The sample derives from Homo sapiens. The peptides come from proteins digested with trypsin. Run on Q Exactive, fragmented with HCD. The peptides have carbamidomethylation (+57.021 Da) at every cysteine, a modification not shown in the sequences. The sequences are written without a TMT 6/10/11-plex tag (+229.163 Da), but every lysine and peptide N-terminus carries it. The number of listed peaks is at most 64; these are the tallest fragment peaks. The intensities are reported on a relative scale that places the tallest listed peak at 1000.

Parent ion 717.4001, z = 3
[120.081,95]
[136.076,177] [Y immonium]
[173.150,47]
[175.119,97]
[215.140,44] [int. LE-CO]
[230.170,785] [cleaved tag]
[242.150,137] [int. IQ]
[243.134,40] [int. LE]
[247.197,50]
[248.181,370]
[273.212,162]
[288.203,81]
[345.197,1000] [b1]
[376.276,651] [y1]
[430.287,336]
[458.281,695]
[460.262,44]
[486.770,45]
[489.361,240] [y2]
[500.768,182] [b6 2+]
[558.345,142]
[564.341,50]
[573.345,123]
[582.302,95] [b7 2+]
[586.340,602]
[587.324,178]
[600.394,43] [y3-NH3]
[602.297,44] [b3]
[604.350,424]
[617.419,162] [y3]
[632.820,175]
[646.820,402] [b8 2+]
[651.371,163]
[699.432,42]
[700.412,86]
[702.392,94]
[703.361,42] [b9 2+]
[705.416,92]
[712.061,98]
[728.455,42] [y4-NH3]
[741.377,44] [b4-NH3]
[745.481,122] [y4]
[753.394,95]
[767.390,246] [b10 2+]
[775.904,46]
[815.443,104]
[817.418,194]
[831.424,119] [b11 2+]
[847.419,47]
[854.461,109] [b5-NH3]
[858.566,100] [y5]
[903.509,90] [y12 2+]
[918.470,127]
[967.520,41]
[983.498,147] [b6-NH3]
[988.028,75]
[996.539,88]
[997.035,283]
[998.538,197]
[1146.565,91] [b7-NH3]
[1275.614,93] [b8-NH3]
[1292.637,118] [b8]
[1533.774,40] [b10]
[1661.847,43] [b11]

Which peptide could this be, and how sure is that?
DQERLEYEIQQLK
Confidence in the match: firm, 99%
Alternatives: n/a

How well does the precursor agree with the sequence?
The computed m/z is 717.4001; the error is therefore 0.0 ppm.

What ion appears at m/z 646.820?
m/z 646.820 is labelled b8 2+, which refers to the first 8 residues (DQERLEYE), charge 2+.